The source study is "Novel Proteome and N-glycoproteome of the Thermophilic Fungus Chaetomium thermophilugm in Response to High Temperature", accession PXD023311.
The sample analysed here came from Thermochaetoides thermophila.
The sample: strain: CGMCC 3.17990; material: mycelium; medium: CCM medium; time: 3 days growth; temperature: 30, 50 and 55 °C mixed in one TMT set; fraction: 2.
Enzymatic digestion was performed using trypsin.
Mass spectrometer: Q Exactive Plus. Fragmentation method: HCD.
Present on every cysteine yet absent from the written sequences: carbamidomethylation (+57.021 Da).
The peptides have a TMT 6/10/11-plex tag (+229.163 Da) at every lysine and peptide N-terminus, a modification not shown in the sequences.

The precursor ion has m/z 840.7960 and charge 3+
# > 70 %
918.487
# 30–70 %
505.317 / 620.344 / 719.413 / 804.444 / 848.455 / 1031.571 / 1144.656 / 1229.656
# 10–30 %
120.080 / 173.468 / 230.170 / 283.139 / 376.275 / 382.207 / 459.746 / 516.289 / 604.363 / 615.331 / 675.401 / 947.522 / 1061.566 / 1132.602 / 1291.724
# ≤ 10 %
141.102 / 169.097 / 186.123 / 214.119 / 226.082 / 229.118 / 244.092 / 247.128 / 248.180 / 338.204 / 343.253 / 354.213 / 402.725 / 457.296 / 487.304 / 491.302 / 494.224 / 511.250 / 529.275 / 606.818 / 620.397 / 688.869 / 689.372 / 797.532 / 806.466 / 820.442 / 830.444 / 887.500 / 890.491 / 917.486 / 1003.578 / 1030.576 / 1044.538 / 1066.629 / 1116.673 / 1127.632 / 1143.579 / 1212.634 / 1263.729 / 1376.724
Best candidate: LNFAENLLFPANVEVDEK (prob. 99%)
Molecular formula: C110[13C]8H184N24[15N]2O34
Error: -0.6 ppm
Explained intensity: 86%
Cleavages seen: 17 of 17
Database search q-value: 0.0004
Protein: Acetoacetate-CoA ligase-like protein (CTHT_0026510, G0S6K2)
Location: 87-104
Peak annotations: y1 +K 376.275 | y2 +E 505.317 | y3 +D 620.344 | y4 +V 719.413 | y5 +E 848.455 | y6 +V 947.522 | y7 +N 1061.566 | y8 +A 1132.602 | y9 +P 1229.656 | y9^2 615.331 | y10 +F 1376.724 | y10^2 688.869 | b1 +L 343.253 | b2 +N 457.296 | b3 +F 604.363 | b4 +A 675.401 | b5 +E 804.444 | b6 +N 918.487 | b7 +L 1031.571 | b8 +L 1144.656 | b9 +F 1291.724 | y2-H2O 487.304 | y5-H2O 830.444 | y7-NH3 1044.538 | y9-NH3 1212.634 | y9-NH3^2 606.818 | b8-NH3 1127.632 | a6 890.491 | a7 1003.578 | a9 1263.729 | internal PA-CO 141.102 | internal PA 169.097 | internal NV-CO 186.123 | internal NV 214.119 | internal EN-H2O 226.082 | internal VE 229.118 | internal EN 244.092 | internal PAN 283.139 | internal PANV 382.207 | internal PANVE 511.250 | Imm-F 120.080 | intact tag 230.170 | y10^2+i 689.372